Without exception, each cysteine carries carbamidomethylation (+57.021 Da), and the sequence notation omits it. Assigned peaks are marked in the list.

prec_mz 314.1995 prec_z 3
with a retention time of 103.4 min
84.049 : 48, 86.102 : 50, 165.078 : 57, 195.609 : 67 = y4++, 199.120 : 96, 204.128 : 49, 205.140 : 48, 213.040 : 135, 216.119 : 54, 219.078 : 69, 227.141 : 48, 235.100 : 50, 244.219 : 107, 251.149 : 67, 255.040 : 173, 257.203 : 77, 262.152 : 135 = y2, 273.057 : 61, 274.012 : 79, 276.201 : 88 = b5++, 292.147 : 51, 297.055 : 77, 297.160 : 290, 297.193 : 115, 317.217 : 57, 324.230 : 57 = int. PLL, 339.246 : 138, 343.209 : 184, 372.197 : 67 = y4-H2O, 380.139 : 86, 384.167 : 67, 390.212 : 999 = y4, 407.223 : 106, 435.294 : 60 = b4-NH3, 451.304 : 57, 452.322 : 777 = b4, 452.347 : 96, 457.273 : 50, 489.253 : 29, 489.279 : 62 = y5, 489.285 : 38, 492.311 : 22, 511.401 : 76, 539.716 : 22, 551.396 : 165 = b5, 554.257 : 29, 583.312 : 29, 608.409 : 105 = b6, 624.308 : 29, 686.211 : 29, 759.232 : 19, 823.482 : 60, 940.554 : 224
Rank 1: KPLLVGASR (confidence 0.55); other (confidence 0.45)
Neutral mass: 939.577 Da

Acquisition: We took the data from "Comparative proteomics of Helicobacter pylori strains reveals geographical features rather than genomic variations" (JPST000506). The sample: organism: Helicobacter pylori. The proteins had been digested by trypsin.